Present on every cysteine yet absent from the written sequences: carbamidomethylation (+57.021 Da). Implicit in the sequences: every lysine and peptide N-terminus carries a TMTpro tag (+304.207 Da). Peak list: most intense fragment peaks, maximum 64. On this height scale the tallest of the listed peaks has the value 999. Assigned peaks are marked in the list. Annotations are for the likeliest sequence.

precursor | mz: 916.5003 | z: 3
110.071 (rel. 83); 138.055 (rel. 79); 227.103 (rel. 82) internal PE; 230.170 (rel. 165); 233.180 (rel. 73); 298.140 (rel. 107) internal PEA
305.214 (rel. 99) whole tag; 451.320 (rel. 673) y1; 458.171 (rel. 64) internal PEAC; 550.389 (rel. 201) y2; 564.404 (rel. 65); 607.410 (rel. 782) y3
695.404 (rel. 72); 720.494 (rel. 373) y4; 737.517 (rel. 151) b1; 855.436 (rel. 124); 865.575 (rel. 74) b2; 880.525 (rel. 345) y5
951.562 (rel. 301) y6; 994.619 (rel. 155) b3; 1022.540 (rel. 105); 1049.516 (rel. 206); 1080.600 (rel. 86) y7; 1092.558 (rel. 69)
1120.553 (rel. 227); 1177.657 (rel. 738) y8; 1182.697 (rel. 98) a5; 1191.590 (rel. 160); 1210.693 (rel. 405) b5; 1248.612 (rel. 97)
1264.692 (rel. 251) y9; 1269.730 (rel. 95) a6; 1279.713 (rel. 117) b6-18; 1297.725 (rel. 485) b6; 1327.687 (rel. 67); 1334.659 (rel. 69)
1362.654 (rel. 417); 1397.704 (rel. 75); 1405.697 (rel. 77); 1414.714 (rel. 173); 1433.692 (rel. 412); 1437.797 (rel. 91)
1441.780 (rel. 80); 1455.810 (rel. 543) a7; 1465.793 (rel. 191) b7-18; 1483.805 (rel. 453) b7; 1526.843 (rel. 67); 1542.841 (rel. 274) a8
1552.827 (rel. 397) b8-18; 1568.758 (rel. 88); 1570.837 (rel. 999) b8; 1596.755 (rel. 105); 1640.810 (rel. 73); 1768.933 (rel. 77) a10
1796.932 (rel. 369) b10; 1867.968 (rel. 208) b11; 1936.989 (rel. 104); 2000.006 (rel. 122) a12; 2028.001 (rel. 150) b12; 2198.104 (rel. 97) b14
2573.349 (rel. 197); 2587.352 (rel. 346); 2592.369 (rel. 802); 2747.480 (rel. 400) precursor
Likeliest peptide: KQESESWSPEACLGVK (prob. 0.99)
Modifications: only the fixed ones
Chemical formula: C102[13C]21H198N24[15N]6O37S
Calculated monoisotopic mass: 2746.4782 Da
Matched intensity: 68%
From protein: RAB guanine nucleotide exchange factor 1 (Rabgef1, A0A8I6ABA8)
Location: 417-432
Observed mass: 2746.479 Da

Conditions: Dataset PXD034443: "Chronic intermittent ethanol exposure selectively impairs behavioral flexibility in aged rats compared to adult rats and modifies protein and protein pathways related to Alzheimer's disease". The sample derives from Rattus norvegicus. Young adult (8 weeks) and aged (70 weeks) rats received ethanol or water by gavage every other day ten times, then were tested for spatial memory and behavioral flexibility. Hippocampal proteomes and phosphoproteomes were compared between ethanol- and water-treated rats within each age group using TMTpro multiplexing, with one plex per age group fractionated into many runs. Recorded for this sample: material: hippocampus; time: young adult (8 weeks old at start); tmt mix: ethanol gavage and water gavage rats; fraction: 3. Enzyme used for proteolysis: trypsin. Instrument for these spectra: Q Exactive HF.